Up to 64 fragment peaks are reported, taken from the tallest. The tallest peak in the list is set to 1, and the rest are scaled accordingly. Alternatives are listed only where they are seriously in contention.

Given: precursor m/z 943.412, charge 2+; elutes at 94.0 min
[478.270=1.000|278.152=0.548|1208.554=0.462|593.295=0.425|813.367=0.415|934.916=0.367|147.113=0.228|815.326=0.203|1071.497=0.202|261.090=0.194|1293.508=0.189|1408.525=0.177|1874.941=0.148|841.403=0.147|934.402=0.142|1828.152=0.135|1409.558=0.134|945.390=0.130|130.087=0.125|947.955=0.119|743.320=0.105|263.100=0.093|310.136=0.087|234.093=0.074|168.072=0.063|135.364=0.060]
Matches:
- MESC[Carbamidomethyl]GIHETTFN[Deamidated]SIMK (99%)
PTMs: carbamidomethylation on C4 and deamidation on N12 | Chemical formula: C78H124N20O28S3 | Calculated mass: 1884.8056 Da | Matched intensity: 76%
Labelled peaks: {"147.113": "y1", "278.152": "y2", "478.270": "y4", "593.295": "y5", "841.403": "y7", "1071.497": "y9", "1208.554": "y10", "813.367": "y14++", "261.090": "b2", "815.326": "b7", "1293.508": "b11", "1408.525": "b12", "130.087": "y1-NH3", "934.402": "prec-H2O++", "263.100": "internal FN[Deamidated]"}

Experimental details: The sample derives from Homo sapiens. Sample conditions: material: peripheral blood mononuclear cell nuclear extract; treatment: none (nuclear proteome); extract: nuclear extract, FASP digest; method: label-free, SAX fractionation; fraction: SAX pH 5. Fragmentation used: HCD.